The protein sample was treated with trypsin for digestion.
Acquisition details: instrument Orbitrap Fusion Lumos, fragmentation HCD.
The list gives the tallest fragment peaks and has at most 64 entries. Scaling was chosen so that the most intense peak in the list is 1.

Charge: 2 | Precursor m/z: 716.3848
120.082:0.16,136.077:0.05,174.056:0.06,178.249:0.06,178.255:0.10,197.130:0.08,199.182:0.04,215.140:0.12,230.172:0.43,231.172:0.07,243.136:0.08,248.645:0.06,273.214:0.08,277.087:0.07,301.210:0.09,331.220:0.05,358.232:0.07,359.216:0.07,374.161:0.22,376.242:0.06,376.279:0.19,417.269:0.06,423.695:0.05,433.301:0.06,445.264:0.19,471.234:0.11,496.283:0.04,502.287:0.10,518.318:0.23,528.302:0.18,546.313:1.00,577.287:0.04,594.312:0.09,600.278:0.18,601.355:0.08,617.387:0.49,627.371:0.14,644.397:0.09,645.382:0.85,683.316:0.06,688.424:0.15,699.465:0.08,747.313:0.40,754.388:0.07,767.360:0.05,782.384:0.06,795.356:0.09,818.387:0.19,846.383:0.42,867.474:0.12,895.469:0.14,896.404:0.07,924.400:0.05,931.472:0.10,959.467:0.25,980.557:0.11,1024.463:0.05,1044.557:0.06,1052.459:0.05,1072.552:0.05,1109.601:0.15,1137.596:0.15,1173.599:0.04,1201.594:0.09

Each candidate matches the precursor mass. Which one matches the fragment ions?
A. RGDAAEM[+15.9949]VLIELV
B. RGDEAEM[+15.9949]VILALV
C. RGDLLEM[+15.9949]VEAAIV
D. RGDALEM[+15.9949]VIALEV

A: RGDAAEM[+15.9949]VLIELV.

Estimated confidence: 99%
Assignments: 231.172 (y2) | 374.161 (b7 2+) | 423.695 (b8 2+) | 471.234 (b5) | 600.278 (b6) | 683.316 (b7-CH4SO) | 747.313 (b7) | 782.384 (b8-CH4SO) | 818.387 (a8) | 846.383 (b8) | 895.469 (b9-CH4SO) | 931.472 (a9) | 959.467 (b9) | 1044.557 (a10) | 1072.552 (b10) | 1137.596 (b11-CH4SO) | 1173.599 (a11) | 1201.594 (b11)